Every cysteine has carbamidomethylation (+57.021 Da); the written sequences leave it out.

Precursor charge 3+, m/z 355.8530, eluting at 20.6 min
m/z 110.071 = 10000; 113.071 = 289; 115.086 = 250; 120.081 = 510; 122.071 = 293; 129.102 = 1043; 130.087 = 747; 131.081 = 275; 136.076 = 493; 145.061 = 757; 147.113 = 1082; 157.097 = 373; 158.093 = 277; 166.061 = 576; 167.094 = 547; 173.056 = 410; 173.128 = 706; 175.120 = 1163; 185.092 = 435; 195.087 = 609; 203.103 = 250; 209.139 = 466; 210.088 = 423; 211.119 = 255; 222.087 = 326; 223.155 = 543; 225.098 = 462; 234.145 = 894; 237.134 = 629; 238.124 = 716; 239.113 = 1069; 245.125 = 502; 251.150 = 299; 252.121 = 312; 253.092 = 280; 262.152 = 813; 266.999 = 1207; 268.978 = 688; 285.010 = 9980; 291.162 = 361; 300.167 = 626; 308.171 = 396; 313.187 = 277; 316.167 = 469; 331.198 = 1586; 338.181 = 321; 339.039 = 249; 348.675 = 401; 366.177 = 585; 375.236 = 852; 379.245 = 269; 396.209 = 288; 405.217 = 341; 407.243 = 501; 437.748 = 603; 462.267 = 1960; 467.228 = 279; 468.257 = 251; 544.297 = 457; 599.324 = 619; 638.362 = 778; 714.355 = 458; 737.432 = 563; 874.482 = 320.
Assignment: THIDHSLSR
Estimated confidence: almost certain
PTMs: none | Elemental formula: C44H72N16O15 | Monoisotopic mass: 1064.5363 Da | Explained intensity: 38% | Species: Homo sapiens
Peak annotations: 110.071 (imm. H), 158.093 (y1-NH3), 175.120 (y1), 211.119 (a2), 239.113 (b2), 245.125 (y2-NH3), 262.152 (y2), 291.162 (y5-H2O 2+), 300.167 (y5 2+), 338.181 (internal HSL), 348.675 (y6-H2O 2+), 366.177 (internal HID), 375.236 (y3), 405.217 (y7-H2O 2+), 462.267 (y4), 467.228 (b4), 599.324 (y5), 714.355 (y6)

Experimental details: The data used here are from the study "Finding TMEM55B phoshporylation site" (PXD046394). The sample originates from Homo sapiens. Conditions of this sample: strain: U2OS; material: cells; genotype: TMEM55B wild type-GFP expression (adenovirus); treatment: sodium arsenite; dose: 300 µM; time: 2 h; extract: GFP pull-down, gel band, chymotrypsin digest. Acquisition details: instrument Orbitrap Fusion Lumos, fragmentation HCD.